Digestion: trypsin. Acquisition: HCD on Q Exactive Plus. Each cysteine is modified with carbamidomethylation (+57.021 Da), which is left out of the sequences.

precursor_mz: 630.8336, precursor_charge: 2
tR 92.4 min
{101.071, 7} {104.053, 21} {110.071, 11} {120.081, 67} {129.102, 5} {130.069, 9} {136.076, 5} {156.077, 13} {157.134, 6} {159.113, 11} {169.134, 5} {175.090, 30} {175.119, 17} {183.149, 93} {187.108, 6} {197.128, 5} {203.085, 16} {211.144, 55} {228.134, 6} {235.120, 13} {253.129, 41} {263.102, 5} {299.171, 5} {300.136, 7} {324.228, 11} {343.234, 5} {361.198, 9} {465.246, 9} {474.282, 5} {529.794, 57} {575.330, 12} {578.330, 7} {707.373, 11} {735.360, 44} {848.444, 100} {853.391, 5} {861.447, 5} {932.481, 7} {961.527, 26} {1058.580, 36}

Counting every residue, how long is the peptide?
Residues: 10.

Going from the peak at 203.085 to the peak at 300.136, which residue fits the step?
Gap of 97.051 observed, consistent with residue mass 97.053 for proline (P).

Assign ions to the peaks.
104.053 -> imm. M, 175.090 -> a(2), 175.119 -> y(1), 183.149 -> int. PI-CO, 203.085 -> b(2), 211.144 -> int. PI, 300.136 -> b(3), 324.228 -> int. PIL, 361.198 -> y(2), 474.282 -> y(3), 529.794 -> y(8)²⁺, 575.330 -> y(4), 735.360 -> y(5), 848.444 -> y(6), 961.527 -> y(7), 1058.580 -> y(8)

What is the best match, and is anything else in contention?
MAPILCTLWR
Estimated probability: 0.99

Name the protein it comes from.
Giardin subunit alpha-2 (P19389, Giardia intestinalis), residues 284 to 293 (other genes whose proteins hold it: 2).

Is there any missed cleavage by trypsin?
Zero missed sites.

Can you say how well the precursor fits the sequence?
Taking 630.8332 as the calculated m/z, the error equals +0.6 ppm.

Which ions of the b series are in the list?
b2 and b3.